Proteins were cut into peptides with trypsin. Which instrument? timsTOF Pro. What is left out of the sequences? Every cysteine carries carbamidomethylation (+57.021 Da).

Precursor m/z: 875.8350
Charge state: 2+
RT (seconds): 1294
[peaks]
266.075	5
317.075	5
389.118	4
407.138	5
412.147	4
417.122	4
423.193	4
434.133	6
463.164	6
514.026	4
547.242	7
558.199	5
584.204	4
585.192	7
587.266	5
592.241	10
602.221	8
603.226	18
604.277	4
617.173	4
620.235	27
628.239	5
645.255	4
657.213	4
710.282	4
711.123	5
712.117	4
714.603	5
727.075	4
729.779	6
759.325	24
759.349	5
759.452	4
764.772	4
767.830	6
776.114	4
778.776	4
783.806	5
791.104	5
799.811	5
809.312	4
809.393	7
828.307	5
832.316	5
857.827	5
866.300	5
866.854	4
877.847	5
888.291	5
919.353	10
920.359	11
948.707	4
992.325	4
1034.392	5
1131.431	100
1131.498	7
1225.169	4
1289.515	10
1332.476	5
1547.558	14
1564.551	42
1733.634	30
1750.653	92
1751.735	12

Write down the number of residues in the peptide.
Peptide length = 16 residues.

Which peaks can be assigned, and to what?
434.133 int CDGT | 547.242 y5+ | 585.192 int PDCPD | 592.241 a6+ | 602.221 b6-H2O+ | 620.235 b6+ | 645.255 y12++ | 759.325 y7+ | 832.316 b8+ | 919.353 y8+ | 920.359 y8+ M+1 | 1034.392 y9+ | 1131.431 y10+ | 1289.515 y12+ | 1332.476 b13+ | 1547.558 y14-NH3+ | 1564.551 y14+ | 1750.653 prec+

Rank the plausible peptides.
{"SVCDGTPDCPDGADER": "99%"}

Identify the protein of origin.
Very low-density lipoprotein receptor (A0A8C1YB53, Cyprinus carpio), residues 152 to 167; number of other genes with the same peptide: 4.

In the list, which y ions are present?
y5, y7, y8, y9, y10, y12 and y14.

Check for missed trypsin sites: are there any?
No missed sites.

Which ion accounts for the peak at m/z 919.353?
Ion y8+ is the peak at m/z 919.353: the last 8 residues (CPDGADER), charge 1+.